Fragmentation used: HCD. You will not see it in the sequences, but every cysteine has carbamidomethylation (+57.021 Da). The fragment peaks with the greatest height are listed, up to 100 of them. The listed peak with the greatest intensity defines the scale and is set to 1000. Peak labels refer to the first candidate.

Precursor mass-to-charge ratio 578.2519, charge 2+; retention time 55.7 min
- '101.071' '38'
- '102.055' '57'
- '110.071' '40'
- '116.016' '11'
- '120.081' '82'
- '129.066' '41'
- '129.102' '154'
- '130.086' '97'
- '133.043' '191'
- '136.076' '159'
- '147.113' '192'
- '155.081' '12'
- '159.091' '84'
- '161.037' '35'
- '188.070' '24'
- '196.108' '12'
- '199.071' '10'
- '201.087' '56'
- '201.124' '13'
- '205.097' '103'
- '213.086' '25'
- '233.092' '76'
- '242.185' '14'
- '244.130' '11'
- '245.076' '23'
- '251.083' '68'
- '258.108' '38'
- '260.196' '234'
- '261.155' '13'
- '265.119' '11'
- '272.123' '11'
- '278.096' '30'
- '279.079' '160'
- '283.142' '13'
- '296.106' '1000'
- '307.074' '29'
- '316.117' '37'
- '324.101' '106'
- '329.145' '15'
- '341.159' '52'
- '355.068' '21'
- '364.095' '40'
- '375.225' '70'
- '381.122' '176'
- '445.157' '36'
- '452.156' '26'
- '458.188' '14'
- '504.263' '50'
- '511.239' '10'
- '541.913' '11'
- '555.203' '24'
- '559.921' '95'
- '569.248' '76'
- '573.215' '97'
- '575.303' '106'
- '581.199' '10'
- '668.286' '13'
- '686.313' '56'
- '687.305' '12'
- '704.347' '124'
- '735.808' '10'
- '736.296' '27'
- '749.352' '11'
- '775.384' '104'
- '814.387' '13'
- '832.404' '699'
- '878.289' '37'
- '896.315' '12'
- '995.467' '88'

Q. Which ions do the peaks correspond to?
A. 147.113 y1 +K, 260.196 y2 +I, 375.225 y3 +D, 504.263 y4 +E, 575.303 y5 +A, 704.347 y6 +E, 775.384 y7 +A, 832.404 y8 +G, 995.467 y9 +Y, 324.101 b2 +CY, 381.122 b3 +G, 452.156 b4 +A, 581.199 b5 +E, 896.315 b8 +AED, 129.102 y1-H2O, 130.086 y1-NH3, 242.185 y2-H2O, 814.387 y8-H2O, 878.289 b8-H2O, 133.043 a1, 296.106 a2, 569.248 parent-H2O++, 101.071 internal GA-CO, 129.066 internal GA, 201.087 internal AE, 245.076 internal ED, 258.108 internal GAE, 272.123 internal AEA, 329.145 internal GAEA, 445.157 internal EAED, 102.055 immonium E, 136.076 immonium Y

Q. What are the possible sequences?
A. CYGAEAEDIK
Assignment confidence: very strong

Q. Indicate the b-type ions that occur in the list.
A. b2, b3, b4, b5 and b8.

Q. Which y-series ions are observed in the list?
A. y1, y2, y3, y4, y5, y6, y7, y8 and y9.